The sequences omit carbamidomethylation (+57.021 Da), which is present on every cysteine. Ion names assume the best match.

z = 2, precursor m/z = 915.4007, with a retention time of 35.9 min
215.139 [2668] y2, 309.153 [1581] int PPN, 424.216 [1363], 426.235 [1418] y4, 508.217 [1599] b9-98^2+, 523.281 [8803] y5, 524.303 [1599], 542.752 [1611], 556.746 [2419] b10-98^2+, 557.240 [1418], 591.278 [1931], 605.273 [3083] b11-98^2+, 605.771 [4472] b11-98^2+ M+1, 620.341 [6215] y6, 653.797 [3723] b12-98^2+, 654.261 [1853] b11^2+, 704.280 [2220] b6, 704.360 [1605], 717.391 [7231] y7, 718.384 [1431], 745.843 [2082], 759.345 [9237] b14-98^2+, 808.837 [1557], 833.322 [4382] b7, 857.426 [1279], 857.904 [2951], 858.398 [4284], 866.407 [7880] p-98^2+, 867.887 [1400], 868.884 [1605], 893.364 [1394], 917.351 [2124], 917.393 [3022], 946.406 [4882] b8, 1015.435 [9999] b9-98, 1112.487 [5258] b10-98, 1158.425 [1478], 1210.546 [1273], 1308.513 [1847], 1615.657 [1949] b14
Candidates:
#1 TDSREDEIS[+79.9663]PPPPNPV (0.99)
Modified residues: phosphorylation on S9; Calculated monoisotopic mass: 1828.7880 Da; Backbone bonds with an ion: 8 of 15; Protein match: cAMP-dependent protein kinase type I-alpha regulatory subunit (PRKAR1A, P10644); Peptide ends: one end was not made by the enzyme; Stretches of unproven order: T1-D6, P13-N14, P15-V16

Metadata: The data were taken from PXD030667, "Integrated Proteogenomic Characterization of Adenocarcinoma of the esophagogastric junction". The sample derives from Homo sapiens. Digestion enzyme: trypsin. Run on autoflex.